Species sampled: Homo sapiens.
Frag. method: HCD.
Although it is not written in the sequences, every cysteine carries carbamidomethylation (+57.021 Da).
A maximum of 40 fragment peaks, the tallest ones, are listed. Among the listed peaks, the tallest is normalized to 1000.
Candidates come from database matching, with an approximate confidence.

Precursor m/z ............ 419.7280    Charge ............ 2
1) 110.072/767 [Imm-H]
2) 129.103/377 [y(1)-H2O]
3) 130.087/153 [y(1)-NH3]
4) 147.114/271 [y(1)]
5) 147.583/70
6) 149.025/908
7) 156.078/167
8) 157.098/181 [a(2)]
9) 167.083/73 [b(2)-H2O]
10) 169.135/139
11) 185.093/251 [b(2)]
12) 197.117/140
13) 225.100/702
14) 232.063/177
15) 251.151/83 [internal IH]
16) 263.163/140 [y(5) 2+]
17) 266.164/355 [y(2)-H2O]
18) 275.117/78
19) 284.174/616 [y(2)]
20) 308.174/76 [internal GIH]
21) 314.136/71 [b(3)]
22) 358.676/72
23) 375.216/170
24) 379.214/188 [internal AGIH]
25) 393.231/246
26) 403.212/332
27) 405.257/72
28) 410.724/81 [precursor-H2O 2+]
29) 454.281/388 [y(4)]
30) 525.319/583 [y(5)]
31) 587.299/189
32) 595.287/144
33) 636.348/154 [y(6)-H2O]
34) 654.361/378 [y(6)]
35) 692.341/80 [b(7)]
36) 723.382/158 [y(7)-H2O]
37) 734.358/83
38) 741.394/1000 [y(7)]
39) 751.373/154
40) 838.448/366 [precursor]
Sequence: PSEAGIHK
Confidence: 99%
Modifications: none
Precursor error: +8.3 ppm
Backbone bonds with an ion: 6 of 7